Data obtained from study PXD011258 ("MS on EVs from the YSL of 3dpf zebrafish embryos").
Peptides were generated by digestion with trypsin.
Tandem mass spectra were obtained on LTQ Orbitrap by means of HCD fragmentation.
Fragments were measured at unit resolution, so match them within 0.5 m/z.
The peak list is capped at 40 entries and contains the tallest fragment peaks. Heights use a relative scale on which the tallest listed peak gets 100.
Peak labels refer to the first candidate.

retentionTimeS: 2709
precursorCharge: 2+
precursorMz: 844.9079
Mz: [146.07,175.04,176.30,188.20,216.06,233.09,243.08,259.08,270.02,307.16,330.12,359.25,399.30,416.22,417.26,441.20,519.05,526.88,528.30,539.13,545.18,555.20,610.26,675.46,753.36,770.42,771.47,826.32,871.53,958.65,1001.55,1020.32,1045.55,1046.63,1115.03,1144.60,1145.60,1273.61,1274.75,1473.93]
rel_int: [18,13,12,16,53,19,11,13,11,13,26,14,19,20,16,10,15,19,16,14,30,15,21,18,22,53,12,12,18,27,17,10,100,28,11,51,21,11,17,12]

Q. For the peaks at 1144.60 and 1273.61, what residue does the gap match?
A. Subtraction gives 129.01, which matches the residue mass of glutamate (E) (129.04).

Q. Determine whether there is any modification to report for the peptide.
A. None.

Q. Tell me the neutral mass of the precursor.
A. By the relation M = (m/z − 1.00728) × 2, M is 1687.801 Da.

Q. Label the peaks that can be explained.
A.
175.04 → y1
188.20 → a2
216.06 → b2
259.08 → a3
270.02 → b3-NH3
399.30 → y3-H2O or b4-NH3
416.22 → b4
417.26 → y3
528.30 → y4-NH3 or b5-NH3
545.18 → b5 or y4
753.36 → y7-NH3
770.42 → y7
771.47 → y7 iso1
871.53 → y8
958.65 → y9
1045.55 → y10
1046.63 → y10 iso1
1144.60 → y11
1145.60 → y11 iso1
1273.61 → y12
1473.93 → y14

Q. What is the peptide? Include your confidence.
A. NTAEEVSSTPGAQLER, very strong, 99%

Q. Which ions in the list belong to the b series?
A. b2 and b4.

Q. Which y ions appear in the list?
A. y1, y3, y7, y8, y9, y10, y11, y12 and y14.